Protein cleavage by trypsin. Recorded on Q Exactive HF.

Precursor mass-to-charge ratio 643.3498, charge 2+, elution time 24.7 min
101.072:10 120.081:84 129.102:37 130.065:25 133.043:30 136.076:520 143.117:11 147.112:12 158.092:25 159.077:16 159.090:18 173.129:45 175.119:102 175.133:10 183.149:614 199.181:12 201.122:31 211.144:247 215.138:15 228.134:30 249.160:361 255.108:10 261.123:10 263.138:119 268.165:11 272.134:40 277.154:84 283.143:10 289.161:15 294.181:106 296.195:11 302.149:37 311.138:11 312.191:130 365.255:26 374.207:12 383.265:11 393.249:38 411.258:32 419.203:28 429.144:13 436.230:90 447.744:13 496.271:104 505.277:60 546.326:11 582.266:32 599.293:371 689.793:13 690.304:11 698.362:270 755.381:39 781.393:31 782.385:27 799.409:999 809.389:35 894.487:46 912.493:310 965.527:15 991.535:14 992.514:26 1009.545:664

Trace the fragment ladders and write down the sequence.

The 2+ precursor at m/z 643.3498 corresponds to a neutral mass of 1284.685 Da.

y-ion ladder, read starting at the C-terminus, from H2O plus a proton (19.018):
y1 175.119: +156.101 = R
y2 289.161: +114.042 = N
y3 436.230: +147.069 = F
y4 599.293: +163.063 = Y
y5 698.362: +99.069 = V
y6 799.409: +101.047 = T
y7 912.493: +113.084 = L/I
y8 1009.545: +97.052 = P
The gap from the last y ion to the whole peptide (MH+) is 276.15, which corresponds to possibly L/I + Y (order not shown)

b ladder as read from the N-terminus, with a proton (1.007) as the base:
b2 277.154: +276.147 = possibly L/I + Y (order not shown)
b3 374.207: +97.053 = P

Combined: [276.147]PLTVYFNR. These steps give only the mass of each gap. Any L could be I.

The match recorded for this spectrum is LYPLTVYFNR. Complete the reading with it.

276.147 Da is LY, whose residues add up to 276.147.
Whole peptide: calculated 1284.687 Da, measured 1284.685.

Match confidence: 99%
Fragment ions: 175.119 y1; 289.161 y2; 436.230 y3; 599.293 y4; 698.362 y5; 799.409 y6; 912.493 y7; 1009.545 y8; 505.277 y8 2+; 277.154 b2; 374.207 b3; 158.092 y1-NH3; 272.134 y2-NH3; 419.203 y3-NH3; 582.266 y4-NH3; 781.393 y6-H2O; 782.385 y6-NH3; 894.487 y7-H2O; 447.744 y7-H2O 2+; 991.535 y8-H2O; 992.514 y8-NH3; 496.271 y8-H2O 2+; 249.160 a2; 173.129 int TV-CO; 183.149 int PL-CO; 201.122 int TV; 211.144 int PL; 215.138 int LT; 261.123 int YP; 263.138 int VY; 283.143 int YF-CO; 294.181 int PLT-H2O; 311.138 int YF; 312.191 int PLT; 411.258 int PLTV; 120.081 Imm-F; 136.076 Imm-Y